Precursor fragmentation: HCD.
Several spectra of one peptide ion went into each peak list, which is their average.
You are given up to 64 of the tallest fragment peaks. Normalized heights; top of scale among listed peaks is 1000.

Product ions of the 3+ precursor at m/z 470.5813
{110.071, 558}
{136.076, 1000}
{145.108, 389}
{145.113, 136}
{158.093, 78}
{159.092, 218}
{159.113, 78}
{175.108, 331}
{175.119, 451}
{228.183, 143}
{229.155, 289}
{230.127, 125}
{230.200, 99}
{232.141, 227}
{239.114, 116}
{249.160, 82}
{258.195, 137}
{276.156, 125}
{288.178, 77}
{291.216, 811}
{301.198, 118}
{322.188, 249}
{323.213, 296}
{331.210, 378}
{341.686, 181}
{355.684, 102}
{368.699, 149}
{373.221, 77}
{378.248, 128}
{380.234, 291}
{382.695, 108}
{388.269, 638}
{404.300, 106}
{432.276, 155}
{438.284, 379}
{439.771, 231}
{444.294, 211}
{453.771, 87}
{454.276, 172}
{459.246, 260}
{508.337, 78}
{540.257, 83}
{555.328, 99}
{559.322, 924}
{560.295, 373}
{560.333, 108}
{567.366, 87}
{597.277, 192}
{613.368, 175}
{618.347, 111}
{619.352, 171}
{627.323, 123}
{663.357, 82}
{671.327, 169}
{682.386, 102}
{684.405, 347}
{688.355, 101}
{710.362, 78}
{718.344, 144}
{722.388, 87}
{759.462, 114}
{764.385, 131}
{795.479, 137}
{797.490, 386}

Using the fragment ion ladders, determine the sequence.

Precursor (3+) at m/z 470.5813: neutral mass 1408.722 Da.

y series, C-terminal end first, starting from the mass of water plus a proton (19.018):
y1 175.119: +156.101 = R
y2 322.188: +147.069 = F
y3 459.246: +137.058 = H
y4 560.295: +101.049 = T
y5 688.355: +128.060 = Q
What is left from the last y ion to MH+: 721.37 = residues not identified by this step

b ladder (N-terminus first), start = proton (1.007):
b1 232.141: +231.134 = S with the terminal +144.10
b2 331.210: +99.069 = V
b3 444.294: +113.084 = L/I
b4 559.322: +115.028 = D
b5 722.388: +163.066 = Y

Match = [iTRAQ4plex]-SVIDYQTHFR, mass (calc.) = 1408.722 Da. The masses do not tell L from I, so that choice is not read from the ladders.

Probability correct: 0.99
Peak identities:
175.119 y1
322.188 y2
459.246 y3
230.127 y3²⁺
560.295 y4
688.355 y5
232.141 b1
331.210 b2
444.294 b3
559.322 b4
722.388 b5
158.093 y1-NH3
671.327 y5-NH3
110.071 imm. H
136.076 imm. Y
145.108 whole tag
560.333 b4+i